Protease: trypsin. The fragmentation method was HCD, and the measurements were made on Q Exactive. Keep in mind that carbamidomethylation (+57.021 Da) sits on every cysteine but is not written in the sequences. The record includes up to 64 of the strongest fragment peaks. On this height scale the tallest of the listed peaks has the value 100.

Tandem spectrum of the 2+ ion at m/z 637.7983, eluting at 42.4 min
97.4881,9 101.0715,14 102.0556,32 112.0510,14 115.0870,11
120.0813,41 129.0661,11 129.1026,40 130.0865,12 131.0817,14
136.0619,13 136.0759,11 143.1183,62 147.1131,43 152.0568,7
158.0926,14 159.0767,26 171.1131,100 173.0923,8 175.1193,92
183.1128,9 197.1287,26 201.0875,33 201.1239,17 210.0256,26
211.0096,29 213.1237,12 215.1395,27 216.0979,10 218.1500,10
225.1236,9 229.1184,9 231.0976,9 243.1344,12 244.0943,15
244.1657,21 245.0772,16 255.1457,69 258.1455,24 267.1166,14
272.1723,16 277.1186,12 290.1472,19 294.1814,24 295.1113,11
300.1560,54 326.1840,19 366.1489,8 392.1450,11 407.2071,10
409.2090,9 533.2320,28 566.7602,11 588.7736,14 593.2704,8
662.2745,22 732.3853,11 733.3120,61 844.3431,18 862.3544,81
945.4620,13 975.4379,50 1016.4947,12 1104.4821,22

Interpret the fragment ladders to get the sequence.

Converting the precursor at m/z 637.7983 (2+) to neutral mass gives 1273.582 Da.

y series, read from the C-terminus, starting from water plus a proton (19.018):
y1 175.1193: +156.1015 = R
y2 290.1472: +115.0279 = D
y4 533.2320: +243.0848 = a gap that fits D + Q, or E + N, or G + W (order open)
y5 662.2745: +129.0425 = E
y6 733.3120: +71.0375 = A
y7 862.3544: +129.0424 = E
y8 975.4379: +113.0835 = L/I
y9 1104.4821: +129.0442 = E
Final y -> MH+: 170.11 = a gap that fits A + V, or G + L/I (order open)

Start at 1.007 (a proton) and follow the b series from the N-terminus:
b2 171.1131: +170.1058 = a gap that fits A + V, or G + L/I (order open)
b3 300.1560: +129.0429 = E

Partial sequence: {170.1058}ELEAE{243.0848}DR. Mass does not tell L from I, so L stands for either.

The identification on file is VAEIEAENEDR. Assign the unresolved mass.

Gap 170.1058 -> VA (170.106)
Gap 243.0848 -> NE (243.086)
Its calculated mass is 1273.579 Da, and the precursor gives 1273.582.

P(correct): 99%
Fragment assignments:
y1: 175.12
y2: 290.15
y4: 533.23
y5: 662.27
y6: 733.31
y7: 862.35
y8: 975.44
y9: 1104.48
b2: 171.11
b3: 300.16
y1-17: 158.09
y7-18: 844.34
a2: 143.12
int(AE-28): 173.09
int(AE): 201.09
int(EI-28): 215.14
int(EN-28): 216.10
int(EI-18): 225.12
int(EI): 243.13
int(EN): 244.09
int(ED): 245.08
imm E: 102.06